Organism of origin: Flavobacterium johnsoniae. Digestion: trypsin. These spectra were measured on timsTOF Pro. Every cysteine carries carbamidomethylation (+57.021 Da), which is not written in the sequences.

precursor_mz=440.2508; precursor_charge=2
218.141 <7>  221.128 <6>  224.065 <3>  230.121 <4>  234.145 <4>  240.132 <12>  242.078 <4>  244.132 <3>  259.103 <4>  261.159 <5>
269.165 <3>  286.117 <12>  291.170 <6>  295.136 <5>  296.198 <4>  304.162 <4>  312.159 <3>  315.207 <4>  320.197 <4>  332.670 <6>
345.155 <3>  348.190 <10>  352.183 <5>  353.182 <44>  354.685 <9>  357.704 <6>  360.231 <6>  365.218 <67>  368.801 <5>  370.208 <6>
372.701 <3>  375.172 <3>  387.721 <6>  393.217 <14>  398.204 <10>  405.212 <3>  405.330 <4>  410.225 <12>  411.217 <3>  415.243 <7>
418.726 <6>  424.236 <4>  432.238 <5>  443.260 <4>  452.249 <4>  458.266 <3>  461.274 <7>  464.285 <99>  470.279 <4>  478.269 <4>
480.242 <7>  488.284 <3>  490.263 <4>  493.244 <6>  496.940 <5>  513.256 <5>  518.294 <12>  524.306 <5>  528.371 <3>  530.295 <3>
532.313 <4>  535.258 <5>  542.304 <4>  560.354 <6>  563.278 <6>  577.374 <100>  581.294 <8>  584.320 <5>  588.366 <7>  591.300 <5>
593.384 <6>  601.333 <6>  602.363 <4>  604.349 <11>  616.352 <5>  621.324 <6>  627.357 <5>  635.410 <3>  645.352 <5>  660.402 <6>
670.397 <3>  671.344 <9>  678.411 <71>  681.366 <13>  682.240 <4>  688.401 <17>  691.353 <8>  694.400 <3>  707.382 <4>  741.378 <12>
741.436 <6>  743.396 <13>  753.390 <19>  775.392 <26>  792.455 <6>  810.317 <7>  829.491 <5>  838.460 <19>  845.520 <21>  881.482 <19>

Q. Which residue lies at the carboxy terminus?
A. That is lysine (K).

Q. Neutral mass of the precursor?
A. 878.487 Da; that is (m/z − 1.00728) times 2.

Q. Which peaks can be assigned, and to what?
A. 348.190 y(3)-NH3, 365.218 y(3), 398.204 b(4)-H2O, 461.274 int(TIVF), 464.285 y(4), 560.354 y(5)-NH3, 577.374 y(5), 660.402 y(6)-H2O, 678.411 y(6), 792.455 y(7)

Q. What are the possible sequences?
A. SNTIVFAK
Certainty: 98%

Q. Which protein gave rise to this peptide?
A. Bifunctional purine biosynthesis protein PurH (purH, A0A1M5GMY3), residues 417 to 424.

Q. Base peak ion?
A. Ion y(5) is the peak at m/z 577.374: the last 5 residues (IVFAK), charge 1+.